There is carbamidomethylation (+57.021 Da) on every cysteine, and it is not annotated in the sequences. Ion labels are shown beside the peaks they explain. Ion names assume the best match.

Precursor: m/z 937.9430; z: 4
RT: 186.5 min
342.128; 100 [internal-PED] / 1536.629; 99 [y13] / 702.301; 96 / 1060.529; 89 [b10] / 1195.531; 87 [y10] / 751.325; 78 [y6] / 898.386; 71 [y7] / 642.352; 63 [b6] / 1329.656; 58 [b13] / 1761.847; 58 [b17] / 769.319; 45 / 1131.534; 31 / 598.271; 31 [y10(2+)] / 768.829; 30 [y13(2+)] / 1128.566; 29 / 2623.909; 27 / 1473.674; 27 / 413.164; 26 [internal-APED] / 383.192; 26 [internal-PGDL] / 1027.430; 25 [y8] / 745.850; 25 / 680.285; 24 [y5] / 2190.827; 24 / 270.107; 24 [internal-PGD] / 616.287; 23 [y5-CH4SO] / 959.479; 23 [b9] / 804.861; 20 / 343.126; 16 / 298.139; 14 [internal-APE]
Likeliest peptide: AETALRPGYTPGDLGFDPLGLAPEDPAEFAEM(+15.99)QEK - 0.90
Modifications: oxidation on M32
Theoretical neutral mass: 3747.7614 Da
Explained intensity: 74%
Cleavages seen: 11 of 34

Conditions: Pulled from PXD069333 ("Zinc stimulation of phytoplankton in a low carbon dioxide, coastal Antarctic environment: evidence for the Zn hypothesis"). Conditions of this sample: organism: marine phytoplankton community (marine metagenome); material: seawater particulate biomass on GFF filter; setting: coastal Antarctic surface ocean, shipboard incubation. Protease used: trypsin. Acquisition was done on Orbitrap Fusion.